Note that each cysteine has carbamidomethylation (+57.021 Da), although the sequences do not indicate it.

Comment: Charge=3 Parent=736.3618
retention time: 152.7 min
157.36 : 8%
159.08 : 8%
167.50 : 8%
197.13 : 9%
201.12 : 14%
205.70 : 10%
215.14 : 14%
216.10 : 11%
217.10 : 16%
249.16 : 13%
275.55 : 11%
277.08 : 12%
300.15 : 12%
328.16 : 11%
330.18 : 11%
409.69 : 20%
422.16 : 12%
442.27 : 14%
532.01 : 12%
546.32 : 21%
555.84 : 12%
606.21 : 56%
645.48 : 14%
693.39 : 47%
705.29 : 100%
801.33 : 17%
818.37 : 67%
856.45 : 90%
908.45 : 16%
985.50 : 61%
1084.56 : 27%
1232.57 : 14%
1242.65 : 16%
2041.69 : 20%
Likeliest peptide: M[Oxidation]ETNNVIFSAVEYFSQALK
Match confidence: very high
PTMs: oxidation on M1 | Calculated monoisotopic mass: 2206.0616 Da | Precursor error: +0.9 ppm | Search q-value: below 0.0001 | Residues the ladder does not order: M1-E2, T3-N5, S9-A10, S15-K19
Peak annotations: int(SA) 159.08 | int(TN) 216.10 | b2 277.08 | int(NNV) 328.16 | y4-NH3 442.27 | y5 546.32 | b5 606.21 | y6 693.39 | b6 705.29 | b7-NH3 801.33 | b7 818.37 | y7 856.45 | y8 985.50 | y9 1084.56 | y11 1242.65

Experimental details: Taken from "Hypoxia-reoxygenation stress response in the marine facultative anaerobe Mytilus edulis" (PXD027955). organism=Mytilus edulis. The sample: material: digestive gland mitochondria; extract: phosphoprotein enrichment; treatment: hypoxia-reoxygenation (10 min anoxia, 15 min reoxygenation). Digestion was done with trypsin. Spectrometer: Q Exactive.